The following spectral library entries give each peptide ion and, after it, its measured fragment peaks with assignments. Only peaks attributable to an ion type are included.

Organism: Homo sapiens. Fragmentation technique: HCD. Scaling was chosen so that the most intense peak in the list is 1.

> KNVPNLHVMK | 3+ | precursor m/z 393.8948
104.054; 0.12 imm. M
110.072; 0.76 imm. H
129.103; 1.00 y1-H2O
130.087; 0.29 y1-NH3
147.113; 0.37 y1
186.124; 0.69 internal-NV-CO
212.103; 0.14 internal-PN
214.119; 0.12 internal-NV
226.119; 0.13 b2-NH3
237.136; 0.13 internal-HV
257.644; 0.12 y4++
278.154; 0.12 y2
325.186; 0.19 b3-NH3
342.213; 0.13 b3
377.223; 0.15 y3
388.220; 0.34 p-NH3+++
402.232; 0.22 b7++
419.732; 0.58 y7++
462.244; 0.11 internal-PNLH
514.282; 0.16 y4
553.309; 0.11 b5
627.365; 0.10 y5
666.397; 0.10 b6
741.403; 0.10 y6
838.460; 0.39 y7
ID confidence: 0.99

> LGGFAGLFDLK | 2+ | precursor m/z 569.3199
120.081; 1.00 imm. F
129.103; 0.19 y1-H2O
143.118; 0.24 a2
147.113; 0.15 y1
171.113; 0.43 b2
177.102; 0.27 internal-GF-CO
200.139; 0.09 a3
205.097; 0.09 internal-GF
228.135; 0.37 b3
260.197; 0.36 y2
262.119; 0.21 internal-GGF
333.157; 0.18 internal-GGFA
375.226; 0.16 y3
522.293; 0.24 y4
692.397; 0.65 y6
763.435; 0.75 y7
910.506; 0.15 y8
967.527; 0.38 y9
1024.550; 0.76 y10
ID confidence: 0.99

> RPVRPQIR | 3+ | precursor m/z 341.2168
112.087; 0.15 imm. R-NH3
157.109; 0.08 y1-H2O
158.093; 0.08 y1-NH3
175.119; 0.30 y1
226.119; 0.09 internal-PQ
237.135; 0.06 b2-NH3
254.161; 0.17 b2
255.169; 0.12 b4++
257.161; 0.08 y4++
288.204; 0.10 y2
335.542; 0.44 p-NH3+++
336.207; 0.14 b3-NH3
353.230; 0.22 b3
367.725; 0.13 b6++
384.745; 0.07 y6++
399.234; 0.11 y3-NH3
416.261; 0.11 y3
424.267; 0.06 b7++
424.759; 0.17 y7-NH3++
433.272; 1.00 y7++
492.305; 0.08 b4-NH3
496.289; 0.09 y4-NH3
513.315; 0.55 y4
652.389; 0.08 y5-NH3
751.457; 0.10 y6-NH3
848.508; 0.10 y7-NH3
ID confidence: 0.99

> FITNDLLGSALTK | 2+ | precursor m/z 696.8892
120.081; 0.76 imm. F
129.102; 0.09 y1-H2O
130.086; 0.06 y1-NH3
147.113; 0.10 y1
215.139; 0.07 internal-IT
216.098; 0.07 internal-TN
233.165; 1.00 a2
248.160; 0.13 y2
261.159; 0.29 b2
331.124; 0.17 internal-TND
343.161; 0.05 internal-NDL
361.244; 0.06 y3
362.207; 0.06 b3
432.281; 0.07 y4
444.208; 0.08 internal-ITND
519.314; 0.06 y5
574.252; 0.04 b5-NH3
576.335; 0.44 y6
591.277; 0.06 b5
689.419; 0.32 y7
802.502; 0.16 y8
917.530; 0.16 y9
1031.571; 0.19 y10
1114.609; 0.04 y11-H2O
1115.599; 0.06 y11-NH3
1132.620; 0.62 y11
ID confidence: 0.99